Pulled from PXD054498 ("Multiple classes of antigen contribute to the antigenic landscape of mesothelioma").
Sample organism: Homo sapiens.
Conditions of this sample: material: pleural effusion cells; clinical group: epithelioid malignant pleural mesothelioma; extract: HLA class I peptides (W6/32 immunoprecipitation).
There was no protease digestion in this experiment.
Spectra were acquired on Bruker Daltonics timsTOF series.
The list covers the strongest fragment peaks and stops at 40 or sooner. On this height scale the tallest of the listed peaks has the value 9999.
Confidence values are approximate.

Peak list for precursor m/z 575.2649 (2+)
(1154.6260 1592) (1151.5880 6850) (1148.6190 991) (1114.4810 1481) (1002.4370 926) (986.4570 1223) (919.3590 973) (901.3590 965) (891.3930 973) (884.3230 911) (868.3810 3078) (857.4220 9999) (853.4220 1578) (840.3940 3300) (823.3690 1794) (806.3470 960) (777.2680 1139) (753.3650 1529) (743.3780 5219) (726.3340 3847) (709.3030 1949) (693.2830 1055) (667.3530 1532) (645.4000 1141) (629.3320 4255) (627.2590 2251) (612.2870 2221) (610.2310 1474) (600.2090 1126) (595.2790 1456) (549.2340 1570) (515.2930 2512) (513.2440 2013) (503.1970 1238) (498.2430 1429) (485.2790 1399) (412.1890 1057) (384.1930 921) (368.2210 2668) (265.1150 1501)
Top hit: EYNNNFHVL, very high
Modified residues: none | Elemental formula: C52H72N14O16 | Monoisotopic mass: 1148.5251 Da | Mass error: -8.5 ppm | Intensity explained: 40% | Order not shown by the fragments: E1-Y2, V8-L9
Peak labels: 857.42 y7 | 743.38 y6 | 629.33 y5 | 840.39 y7-NH3 | 368.22 y3 | 515.29 y4 | 265.12 a2 | 498.24 int. NFHV | 919.36 b7 | 901.36 b7-H2O | 384.19 int. FHV